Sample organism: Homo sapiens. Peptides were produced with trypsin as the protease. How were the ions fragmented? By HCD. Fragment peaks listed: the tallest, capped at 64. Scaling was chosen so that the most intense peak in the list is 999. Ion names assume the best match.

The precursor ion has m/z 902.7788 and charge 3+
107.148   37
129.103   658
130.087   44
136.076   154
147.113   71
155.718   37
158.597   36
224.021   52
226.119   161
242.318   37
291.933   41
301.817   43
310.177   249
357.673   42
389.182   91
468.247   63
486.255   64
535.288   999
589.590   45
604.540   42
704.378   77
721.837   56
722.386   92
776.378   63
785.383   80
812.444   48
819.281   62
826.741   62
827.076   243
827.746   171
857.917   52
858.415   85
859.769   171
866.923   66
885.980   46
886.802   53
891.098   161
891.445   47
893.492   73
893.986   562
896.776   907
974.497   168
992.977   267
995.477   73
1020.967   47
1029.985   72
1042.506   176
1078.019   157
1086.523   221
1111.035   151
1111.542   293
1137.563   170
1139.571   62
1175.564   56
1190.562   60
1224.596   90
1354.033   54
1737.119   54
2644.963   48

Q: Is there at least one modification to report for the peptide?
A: No modifications to list.

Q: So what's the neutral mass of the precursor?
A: 2705.315 Da, found by subtracting 1.00728 from the m/z and multiplying the difference by 3.

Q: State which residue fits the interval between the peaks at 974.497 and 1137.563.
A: With a residue mass of 163.063, tyrosine (Y) matches the gap of 163.066.

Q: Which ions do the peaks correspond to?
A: 147.11 = y1 | 310.18 = y2 | 535.29 = y4 | 974.50 = y7 | 1137.56 = y8 | 992.98 = y16^2+ | 1042.51 = y17^2+ | 1111.04 = y18^2+ | 1175.56 = y19^2+ | 826.74 = y20^3+ | 859.77 = y21^3+ | 486.26 = b4 | 722.39 = b6 | 995.48 = b9 | 785.38 = b14^2+ | 866.92 = b15^2+ | 1029.99 = b17^2+ | 1086.52 = b18^2+ | 129.10 = y1-H2O | 130.09 = y1-NH3 | 468.25 = b4-H2O | 704.38 = b6-H2O | 776.38 = b14-H2O^2+ | 857.92 = b15-H2O^2+ | 858.42 = b15-NH3^2+ | 1020.97 = b17-H2O^2+ | 1078.02 = b18-NH3^2+ | 1190.56 = b20-NH3^2+ | 896.78 = p-H2O^3+ | 226.12 = int. PQ | 389.18 = int. PQY | 136.08 = imm(Y) | 1111.54 = y18^2+ isotope

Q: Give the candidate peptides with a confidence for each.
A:
#1 EVKEHVGTDQFGNKYYYIPQYK (almost certain, 99%)